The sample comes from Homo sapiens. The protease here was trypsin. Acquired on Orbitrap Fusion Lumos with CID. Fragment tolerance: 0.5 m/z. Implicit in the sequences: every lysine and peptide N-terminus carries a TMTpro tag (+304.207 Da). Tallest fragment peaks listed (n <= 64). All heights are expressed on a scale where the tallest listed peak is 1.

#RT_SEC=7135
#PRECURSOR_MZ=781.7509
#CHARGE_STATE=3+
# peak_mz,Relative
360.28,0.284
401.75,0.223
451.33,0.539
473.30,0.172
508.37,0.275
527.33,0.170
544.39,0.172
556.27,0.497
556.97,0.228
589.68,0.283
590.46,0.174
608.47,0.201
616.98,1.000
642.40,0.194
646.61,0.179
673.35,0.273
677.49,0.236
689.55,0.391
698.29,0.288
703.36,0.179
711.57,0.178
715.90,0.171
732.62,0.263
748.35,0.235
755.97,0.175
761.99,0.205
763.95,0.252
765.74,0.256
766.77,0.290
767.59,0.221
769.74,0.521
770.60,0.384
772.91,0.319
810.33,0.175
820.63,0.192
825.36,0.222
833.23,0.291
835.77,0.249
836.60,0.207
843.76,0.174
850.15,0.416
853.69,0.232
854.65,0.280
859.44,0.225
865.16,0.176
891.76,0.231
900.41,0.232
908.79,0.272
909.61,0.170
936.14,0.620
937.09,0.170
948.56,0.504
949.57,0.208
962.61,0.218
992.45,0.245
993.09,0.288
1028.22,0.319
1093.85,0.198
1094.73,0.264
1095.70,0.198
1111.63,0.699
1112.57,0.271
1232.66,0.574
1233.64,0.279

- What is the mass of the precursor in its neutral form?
  Take the m/z, subtract 1.00728, multiply what remains by 3, and you get 2342.231 Da.

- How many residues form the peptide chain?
  18 residues in total.

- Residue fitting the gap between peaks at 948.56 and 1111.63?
  The spacing of 163.07 matches tyrosine (Y), whose residue mass is 163.06.

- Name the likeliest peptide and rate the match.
  * LGLTMQYPEGYLEALANR (99%)

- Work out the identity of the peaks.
  360.28 is y3; 473.30 is y4; 527.33 is y5-NH3; 544.39 is y5; 616.98 is y11++; 673.35 is y6; 689.55 is b4; 698.29 is y12++ or b10++; 820.63 is b5; 900.41 is b13++; 936.14 is b14++; 948.56 is b6; 949.57 is y8; 992.45 is b15++; 1028.22 is b16++; 1111.63 is b7; 1112.57 is b7 isotope; 1232.66 is y11; 1233.64 is y11 isotope

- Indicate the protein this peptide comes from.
  E3 ubiquitin-protein ligase UHRF1 (UHRF1, Q96T88), residues 601 to 618.